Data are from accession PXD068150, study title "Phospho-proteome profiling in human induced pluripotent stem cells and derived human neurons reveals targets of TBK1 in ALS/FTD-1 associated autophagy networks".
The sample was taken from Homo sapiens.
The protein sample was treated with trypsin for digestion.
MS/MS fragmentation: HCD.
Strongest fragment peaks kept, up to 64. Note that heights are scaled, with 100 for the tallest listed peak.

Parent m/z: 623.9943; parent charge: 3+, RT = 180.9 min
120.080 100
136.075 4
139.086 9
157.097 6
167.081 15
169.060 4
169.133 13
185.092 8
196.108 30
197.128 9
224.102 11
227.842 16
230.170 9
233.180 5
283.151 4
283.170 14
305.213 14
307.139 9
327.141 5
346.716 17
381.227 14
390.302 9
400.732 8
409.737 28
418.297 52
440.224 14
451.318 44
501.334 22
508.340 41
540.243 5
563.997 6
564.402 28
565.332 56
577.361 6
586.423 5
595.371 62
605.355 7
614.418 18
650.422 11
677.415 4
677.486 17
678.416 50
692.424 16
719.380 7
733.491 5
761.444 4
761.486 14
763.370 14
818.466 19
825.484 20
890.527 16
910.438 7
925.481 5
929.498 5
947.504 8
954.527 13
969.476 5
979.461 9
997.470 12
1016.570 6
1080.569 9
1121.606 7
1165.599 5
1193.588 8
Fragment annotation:
451.318 → y1 +K(tmtpro)
508.340 → y2 +G
595.371 → y3 +S
692.424 → y4 +P
346.716 → y4++
418.297 → b1 +(tmtpro)-L
565.332 → b2 +M(ox)
678.416 → b3 +L
825.484 → b4 +F
954.527 → b5 +E
577.361 → y3-H2O
761.444 → y5-H3PO4
381.227 → y5-H3PO4++
818.466 → y6-H3PO4
409.737 → y6-H3PO4++
947.504 → y7-H3PO4
501.334 → b2-CH4SO
614.418 → b3-CH4SO
761.486 → b4-CH4SO
890.527 → b5-CH4SO
1080.569 → b7-H3PO4
390.302 → a1
650.422 → a3
157.097 → internal PS-CO
167.081 → internal PS-H2O
185.092 → internal PS
120.080 → F immonium
305.213 → cleaved tag
Putative IDs:
1. (tmtpro)-LM(ox)LFEGS(ph)PSGK(tmtpro) 0.99
Modified residues: a TMTpro tag on the N-terminus, oxidation on M2, phosphorylation on S7 and a TMTpro tag on K11 | Formula: C68[13C]14H135N14[15N]4O26PS | Error: +0.3 ppm | Bonds covered: 9 of 10 | Neutral mass: 1868.961 Da | Peptide ends: one end was not made by the enzyme